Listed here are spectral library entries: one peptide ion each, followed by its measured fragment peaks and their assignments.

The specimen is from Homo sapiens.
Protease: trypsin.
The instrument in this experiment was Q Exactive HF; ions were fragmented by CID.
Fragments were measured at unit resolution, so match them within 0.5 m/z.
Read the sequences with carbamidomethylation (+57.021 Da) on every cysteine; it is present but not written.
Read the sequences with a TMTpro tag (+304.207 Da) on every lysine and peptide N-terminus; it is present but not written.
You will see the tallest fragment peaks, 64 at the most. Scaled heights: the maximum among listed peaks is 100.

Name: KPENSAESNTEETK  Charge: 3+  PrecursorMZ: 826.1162
369.25 23% = b(1) 2+
451.32 27% = y(1)
482.36 18% = b(3) 2+
539.47 12% = b(4) 2+
552.36 38% = y(2)
553.33 12% = y(2) 13C
582.57 12%
583.34 8%
604.55 10%
618.27 11% = b(6) 2+
618.99 16%
681.42 33% = y(3)
682.70 51% = b(7) 2+
683.45 50%
717.66 11%
726.31 13% = b(8) 2+
726.98 16%
737.51 52% = b(1)
738.47 17% = b(1) 13C
762.54 9%
774.16 15%
775.17 17%
783.62 45% = b(9) 2+
784.40 11%
792.39 9% = y(4)-H2O
794.26 10%
794.90 16%
805.41 8%
808.45 22%
810.46 34% = y(4)
811.47 23%
812.31 8%
814.78 24%
820.52 8%
870.79 15% = y(13) 2+
884.92 9%
889.75 11%
890.46 9%
898.80 50% = b(11) 2+
899.51 12%
911.49 20% = y(5)
912.45 14% = y(5) 13C
963.25 57% = b(12) 2+
964.08 13%
1013.87 22% = b(13) 2+
1025.51 17% = y(6)
1086.67 9%
1112.61 25% = y(7)
1113.55 21% = y(7) 13C
1123.20 10%
1124.40 20%
1142.79 8%
1149.91 26%
1150.80 25%
1151.79 31%
1152.74 29%
1153.61 9%
1158.88 77%
1159.80 74%
1160.78 99%
1161.76 100%
1241.61 8% = y(8)
1242.59 9%
1740.75 18%
Confidence: 99%